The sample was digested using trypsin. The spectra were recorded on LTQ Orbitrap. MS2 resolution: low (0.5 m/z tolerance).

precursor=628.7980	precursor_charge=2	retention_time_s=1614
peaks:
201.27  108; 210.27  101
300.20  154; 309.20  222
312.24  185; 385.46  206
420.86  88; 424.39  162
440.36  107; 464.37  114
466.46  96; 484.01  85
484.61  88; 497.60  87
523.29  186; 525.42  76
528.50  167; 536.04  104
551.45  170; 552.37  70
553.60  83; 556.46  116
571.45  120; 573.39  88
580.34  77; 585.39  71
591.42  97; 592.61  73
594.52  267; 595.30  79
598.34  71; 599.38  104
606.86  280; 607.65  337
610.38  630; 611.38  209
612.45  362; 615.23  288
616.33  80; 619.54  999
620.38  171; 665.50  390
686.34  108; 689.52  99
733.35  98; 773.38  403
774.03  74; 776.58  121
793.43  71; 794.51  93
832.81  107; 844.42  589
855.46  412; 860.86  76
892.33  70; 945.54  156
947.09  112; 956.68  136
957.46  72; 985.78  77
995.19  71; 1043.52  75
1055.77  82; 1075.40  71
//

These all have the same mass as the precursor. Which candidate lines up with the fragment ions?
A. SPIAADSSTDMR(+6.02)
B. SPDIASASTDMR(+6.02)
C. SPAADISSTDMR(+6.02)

The answer is B. Totals of matched b and y ions: 6 for A, 12 for B and 5 for C.

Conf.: 0.99
Explained peaks: 312.24 y2; 528.50 y4; 615.23 y5; 686.34 y6; 773.38 y7; 844.42 y8; 585.39 y11^2; 300.20 b3; 571.45 b6; 945.54 b10; 598.34 y5-NH3; 619.54 parent-H2O^2; 616.33 y5 iso1